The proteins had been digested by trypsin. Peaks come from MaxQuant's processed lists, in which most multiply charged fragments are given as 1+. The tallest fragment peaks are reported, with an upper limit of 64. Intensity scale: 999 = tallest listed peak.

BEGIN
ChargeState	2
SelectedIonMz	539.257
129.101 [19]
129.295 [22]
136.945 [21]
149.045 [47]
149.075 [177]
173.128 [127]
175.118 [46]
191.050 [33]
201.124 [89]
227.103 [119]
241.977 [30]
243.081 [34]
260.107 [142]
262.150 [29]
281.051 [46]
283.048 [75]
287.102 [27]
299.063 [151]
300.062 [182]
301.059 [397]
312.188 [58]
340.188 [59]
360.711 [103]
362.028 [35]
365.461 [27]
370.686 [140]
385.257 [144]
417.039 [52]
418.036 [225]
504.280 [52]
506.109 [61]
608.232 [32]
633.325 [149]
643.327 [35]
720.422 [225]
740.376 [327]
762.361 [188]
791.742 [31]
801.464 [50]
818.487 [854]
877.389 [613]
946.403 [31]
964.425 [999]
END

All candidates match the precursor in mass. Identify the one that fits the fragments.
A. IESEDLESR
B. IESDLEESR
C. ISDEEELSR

Choose C, ISDEEELSR.

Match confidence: firm
Fragment matches:
* 173.13 = a2
* 175.12 = y1
* 201.12 = b2
* 262.15 = y2
* 504.28 = y4
* 633.33 = y5
* 762.36 = y6
* 877.39 = y7
* 946.40 = y8-H2O
* 964.43 = y8